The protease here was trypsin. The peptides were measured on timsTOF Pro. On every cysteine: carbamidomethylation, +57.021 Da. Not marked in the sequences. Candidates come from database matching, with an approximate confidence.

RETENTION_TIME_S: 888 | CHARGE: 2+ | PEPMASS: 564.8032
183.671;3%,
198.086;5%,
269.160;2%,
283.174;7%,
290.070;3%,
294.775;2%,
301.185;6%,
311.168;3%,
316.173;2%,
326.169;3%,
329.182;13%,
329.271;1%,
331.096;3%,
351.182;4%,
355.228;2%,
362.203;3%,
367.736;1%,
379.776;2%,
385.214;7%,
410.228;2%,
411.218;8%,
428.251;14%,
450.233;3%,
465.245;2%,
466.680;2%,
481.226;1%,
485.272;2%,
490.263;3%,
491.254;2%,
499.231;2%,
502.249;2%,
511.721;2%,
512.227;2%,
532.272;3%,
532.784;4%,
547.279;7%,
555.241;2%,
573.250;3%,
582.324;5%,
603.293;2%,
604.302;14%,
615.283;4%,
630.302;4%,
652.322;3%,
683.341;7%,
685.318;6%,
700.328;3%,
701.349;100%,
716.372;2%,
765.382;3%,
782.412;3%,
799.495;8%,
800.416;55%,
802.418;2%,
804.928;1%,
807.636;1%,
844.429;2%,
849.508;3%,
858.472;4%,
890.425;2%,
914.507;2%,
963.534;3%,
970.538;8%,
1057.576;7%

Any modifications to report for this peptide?
None.

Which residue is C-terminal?
Lysine, written K.

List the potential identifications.
ASGIVPGGQASGK - firm

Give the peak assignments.
198.086 [b3-H2O], 301.185 [a4], 311.168 [b4-H2O], 329.182 [b4], 351.182 [y8++], 362.203 [y4], 428.251 [b5], 490.263 [y5], 547.279 [y6], 582.324 [b7], 604.302 [y7], 683.341 [y8-H2O], 701.349 [y8], 782.412 [y9-H2O], 800.416 [y9], 970.538 [y11], 1057.576 [y12]

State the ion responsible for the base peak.
m/z 701.349: y8, the last 8 residues (PGGQASGK), charge 1+.

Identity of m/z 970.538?
The signal at m/z 970.538 corresponds to y11, namely the last 11 residues (GIVPGGQASGK), charge 1+.

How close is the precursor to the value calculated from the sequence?
From the calculated m/z, 564.8040, an error of -1.5 ppm follows.